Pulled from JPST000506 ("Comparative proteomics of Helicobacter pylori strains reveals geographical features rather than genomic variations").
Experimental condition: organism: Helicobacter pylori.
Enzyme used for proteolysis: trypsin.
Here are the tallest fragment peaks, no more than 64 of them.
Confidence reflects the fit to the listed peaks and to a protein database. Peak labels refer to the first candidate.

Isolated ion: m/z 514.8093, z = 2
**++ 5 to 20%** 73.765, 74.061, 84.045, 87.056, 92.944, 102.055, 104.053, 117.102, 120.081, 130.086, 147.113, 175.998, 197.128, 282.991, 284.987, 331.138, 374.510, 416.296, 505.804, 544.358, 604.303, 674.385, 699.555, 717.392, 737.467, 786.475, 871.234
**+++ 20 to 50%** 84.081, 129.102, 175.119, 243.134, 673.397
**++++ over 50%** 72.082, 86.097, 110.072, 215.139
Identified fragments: 175.119 = y1; 416.296 = y3; 544.358 = y4; 673.397 = y5; 786.475 = y6; 243.134 = b2; 102.055 = a1; 215.139 = a2; 505.804 = parent-18^2; 84.045 = imm E-18; 84.081 = imm K-17; 86.097 = imm L/I
Assignment: EILEQIKR (prob. 99%)
Modified residues: none
Formula: C45H81N13O14
Calculated monoisotopic mass: 1027.6026 Da
Explained intensity: 52%
Bond coverage: 5 of 7
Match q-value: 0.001
Source protein: RNA polymerase sigma factor RpoD (rpoD, P55993)
Residues: 417-424
Protein's organism: Helicobacter pylori